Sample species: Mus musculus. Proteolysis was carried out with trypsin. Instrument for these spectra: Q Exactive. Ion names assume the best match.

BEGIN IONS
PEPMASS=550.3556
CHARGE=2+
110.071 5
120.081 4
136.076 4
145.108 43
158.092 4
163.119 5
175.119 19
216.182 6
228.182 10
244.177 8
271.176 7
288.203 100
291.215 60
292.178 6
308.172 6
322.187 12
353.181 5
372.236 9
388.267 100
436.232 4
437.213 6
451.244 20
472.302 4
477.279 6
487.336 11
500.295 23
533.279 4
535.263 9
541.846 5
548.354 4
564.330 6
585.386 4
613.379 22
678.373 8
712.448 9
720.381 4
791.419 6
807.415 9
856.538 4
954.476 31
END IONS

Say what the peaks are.
mz,ion
145.11,cleaved tag
216.18,a1
244.18,b1
291.22,y1
372.24,b2
388.27,y2
472.30,a3
487.34,y3
500.30,b3
541.85,precursor-NH3 2+
585.39,a4
613.38,b4
712.45,b5
856.54,y6

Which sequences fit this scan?
[+144.1021]-VQQLVPK[+144.1021] 0.99

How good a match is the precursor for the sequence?
Error in ppm: -3.5 (calculated m/z 550.3575).

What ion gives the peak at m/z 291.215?
Ion y1 is the peak at m/z 291.215: the last residue (K), charge 1+.